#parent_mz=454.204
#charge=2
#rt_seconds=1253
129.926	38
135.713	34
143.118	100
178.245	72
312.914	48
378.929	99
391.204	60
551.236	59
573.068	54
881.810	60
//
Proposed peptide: EQVC[Carbamidomethyl]PM[Oxidation]K
Match confidence: good
Mods: carbamidomethylation on C4 and oxidation on M6; Molecular formula: C36H62N10O13S2; Monoisotopic mass: 906.3939 Da; Explained intensity: 19%; Bonds covered: 2 of 6; Precursor neutral mass: 906.393 Da; Order not shown by the fragments: E1-V3, P5-K7
Annotation: 391.204 -> y3; 551.236 -> y4

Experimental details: The sample originates from Caenorhabditis elegans. Sample conditions: material: whole body; genotype: wild type; treatment: Pseudomonas lurida MYb11; time: 12 h post L4 (young adult); medium: peptone-free medium plates. Protease used: trypsin. Acquisition: HCD on Orbitrap Fusion Lumos.